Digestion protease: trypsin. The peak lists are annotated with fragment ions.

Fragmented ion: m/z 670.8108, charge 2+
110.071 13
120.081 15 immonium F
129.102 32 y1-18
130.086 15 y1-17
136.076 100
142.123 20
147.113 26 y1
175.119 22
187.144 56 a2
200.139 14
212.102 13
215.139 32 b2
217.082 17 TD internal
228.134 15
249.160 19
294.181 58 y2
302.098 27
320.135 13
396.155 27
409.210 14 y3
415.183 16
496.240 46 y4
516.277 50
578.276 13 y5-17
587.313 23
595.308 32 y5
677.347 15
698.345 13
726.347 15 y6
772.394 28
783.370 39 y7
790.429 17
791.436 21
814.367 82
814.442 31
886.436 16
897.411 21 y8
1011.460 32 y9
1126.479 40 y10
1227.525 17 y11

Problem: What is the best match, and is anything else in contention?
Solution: LTDNNGMVSDFK
Probability correct: 99%
Alternatives: none found

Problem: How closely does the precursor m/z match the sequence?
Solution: Calculated m/z: 670.8112; error: -0.6 ppm.

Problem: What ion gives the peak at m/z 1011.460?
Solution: m/z 1011.460 = y9; the last 9 residues (NNGMVSDFK), charge 1+.

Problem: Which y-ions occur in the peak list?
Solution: y1, y2, y3, y4, y5, y6, y7, y8, y9, y10 and y11.